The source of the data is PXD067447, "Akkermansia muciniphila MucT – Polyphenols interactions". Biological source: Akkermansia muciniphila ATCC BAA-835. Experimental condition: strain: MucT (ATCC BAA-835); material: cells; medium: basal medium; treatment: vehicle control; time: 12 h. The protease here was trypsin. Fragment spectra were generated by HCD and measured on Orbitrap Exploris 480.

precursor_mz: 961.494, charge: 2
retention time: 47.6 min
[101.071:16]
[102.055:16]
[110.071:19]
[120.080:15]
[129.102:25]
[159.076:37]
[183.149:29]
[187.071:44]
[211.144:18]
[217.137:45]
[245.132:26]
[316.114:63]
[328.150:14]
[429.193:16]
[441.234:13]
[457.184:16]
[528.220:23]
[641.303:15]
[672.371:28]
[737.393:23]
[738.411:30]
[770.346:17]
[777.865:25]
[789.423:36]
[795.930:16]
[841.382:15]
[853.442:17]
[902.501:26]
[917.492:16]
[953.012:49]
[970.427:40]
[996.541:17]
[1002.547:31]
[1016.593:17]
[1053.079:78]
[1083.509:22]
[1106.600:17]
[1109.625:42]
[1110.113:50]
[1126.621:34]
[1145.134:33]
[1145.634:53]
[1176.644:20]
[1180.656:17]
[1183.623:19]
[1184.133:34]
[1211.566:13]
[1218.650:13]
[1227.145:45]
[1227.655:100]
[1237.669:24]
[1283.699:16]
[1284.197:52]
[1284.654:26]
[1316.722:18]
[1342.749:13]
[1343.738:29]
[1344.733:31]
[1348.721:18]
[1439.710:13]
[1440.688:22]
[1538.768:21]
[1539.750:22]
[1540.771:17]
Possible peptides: {"TPEEAIAILWDYHHVK": "about even", "REQAPRPPM(+15.99)AEPAEGLR with an M+1 precursor": "less likely"}
More than one peptide fits the precursor and some of the fragments.
Peak labels under the best match: b3 328.150, b4 457.184, b5 528.220, b6 641.303, b13 1539.750, a4 429.193, immonium E 102.055, immonium H 110.071